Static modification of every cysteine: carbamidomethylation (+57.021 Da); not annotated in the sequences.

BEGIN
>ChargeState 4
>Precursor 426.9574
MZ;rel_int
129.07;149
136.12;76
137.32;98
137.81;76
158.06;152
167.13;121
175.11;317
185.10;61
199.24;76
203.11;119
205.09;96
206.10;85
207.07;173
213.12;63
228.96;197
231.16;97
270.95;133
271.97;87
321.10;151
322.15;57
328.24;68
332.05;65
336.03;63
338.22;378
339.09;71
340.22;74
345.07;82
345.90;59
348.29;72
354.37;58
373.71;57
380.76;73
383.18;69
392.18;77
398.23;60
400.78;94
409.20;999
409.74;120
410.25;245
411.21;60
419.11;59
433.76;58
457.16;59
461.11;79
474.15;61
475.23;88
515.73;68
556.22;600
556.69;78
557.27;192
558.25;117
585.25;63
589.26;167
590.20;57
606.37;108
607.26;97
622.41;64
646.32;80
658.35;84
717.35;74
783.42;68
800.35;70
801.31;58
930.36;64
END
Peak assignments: {"175.11": "y1", "338.22": "y2", "409.20": "y3", "205.09": "y3++", "556.22": "y4", "345.07": "b3", "589.26": "b5", "717.35": "b6", "409.74": "b7++", "158.06": "y1-NH3", "321.10": "y2-NH3", "392.18": "y3-NH3", "457.16": "b4-NH3", "800.35": "b7-H2O", "400.78": "b7-H2O++", "930.36": "b8-NH3", "136.12": "immonium Y", "590.20": "b5 isotope"}
Match: KSEEDKTETTFAYR
ID confidence: 99%
Not ruled out: none
Modifications: none | Elemental formula: C73H113N19O28 | Monoisotopic mass: 1703.8002 Da | Explained intensity: 47% | Backbone bonds with an ion: 8 of 13 | Order not fixed by the main ion series: K1-E3, E4-D5, E8-T10

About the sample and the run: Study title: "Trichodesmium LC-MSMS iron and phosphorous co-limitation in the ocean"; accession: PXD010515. Source organism: Trichodesmium erythraeum IMS101. Trichodesmium erythraeum IMS101 was grown under replete, iron-limited, phosphorus-limited and Fe/P co-limited conditions. Cell lines had been selected under 380 or 750 ppm CO2 for about 7 years. The study compares label-free proteomes across nutrient and CO2 treatments with three biological replicates each. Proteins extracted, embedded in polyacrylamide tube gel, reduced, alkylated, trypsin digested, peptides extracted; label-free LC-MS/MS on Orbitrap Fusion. Sample details: strain: IMS101. The protease here was trypsin. The instrument was Orbitrap Fusion. Fragment tolerance: 0.5 m/z.